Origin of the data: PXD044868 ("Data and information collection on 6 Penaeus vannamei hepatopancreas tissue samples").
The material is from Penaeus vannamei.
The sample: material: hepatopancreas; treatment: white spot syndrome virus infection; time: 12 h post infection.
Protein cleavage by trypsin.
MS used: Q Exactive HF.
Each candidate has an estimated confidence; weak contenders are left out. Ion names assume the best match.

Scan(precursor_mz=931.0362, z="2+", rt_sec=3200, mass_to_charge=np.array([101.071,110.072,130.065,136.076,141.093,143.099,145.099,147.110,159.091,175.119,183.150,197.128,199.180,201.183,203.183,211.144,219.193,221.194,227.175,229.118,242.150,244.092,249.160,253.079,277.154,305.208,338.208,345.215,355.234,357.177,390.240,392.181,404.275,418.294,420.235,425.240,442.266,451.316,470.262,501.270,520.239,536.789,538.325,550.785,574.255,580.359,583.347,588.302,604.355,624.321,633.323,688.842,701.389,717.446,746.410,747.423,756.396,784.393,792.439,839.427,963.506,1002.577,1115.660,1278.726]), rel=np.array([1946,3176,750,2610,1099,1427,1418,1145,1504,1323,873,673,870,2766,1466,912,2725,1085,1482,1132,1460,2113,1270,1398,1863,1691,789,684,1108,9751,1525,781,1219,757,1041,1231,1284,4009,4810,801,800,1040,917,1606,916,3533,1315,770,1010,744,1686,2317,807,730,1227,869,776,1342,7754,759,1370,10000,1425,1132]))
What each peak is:
* 451.316 = y1 +K(+304.21)
* 580.359 = y2 +E
* 792.439 = y4 +PD
* 1002.577 = y6 +PL
* 1115.660 = y7 +I
* 1278.726 = y8 +Y
* 229.118 = b2 +LD
* 357.177 = b3 +Q
* 470.262 = b4 +L
* 583.347 = b5 +I
* 746.410 = b6 +Y
* 442.266 = a4
* 183.150 = int. IP-CO
* 199.180 = int. LI-CO
* 211.144 = int. IP
* 227.175 = int. LI
* 242.150 = int. QL
* 244.092 = int. DQ
* 249.160 = int. IY-CO
* 277.154 = int. IY
* 355.234 = int. QLI
* 390.240 = int. LIY
* 101.071 = immonium Q
* 136.076 = immonium Y
Match: LDQLIYIPLPDEK(+304.21)
Reliability: firm
Modifications: an iTRAQ 8-plex tag on K13 | Formula: C80[13C]7H141N18[15N]O25 | Theoretical neutral mass: 1860.0551 Da | Error: +1.5 ppm | Intensity explained: 57% | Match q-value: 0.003 | Protein match: vesicle-fusing ATPase (C7M84_002897, A0A423TPP0) | Protein positions: 634-646 | Taxon: Penaeus vannamei | Neutral mass: 1860.058 Da | Residues whose order the peaks leave open: L1-D2, P8-L9, P10-D11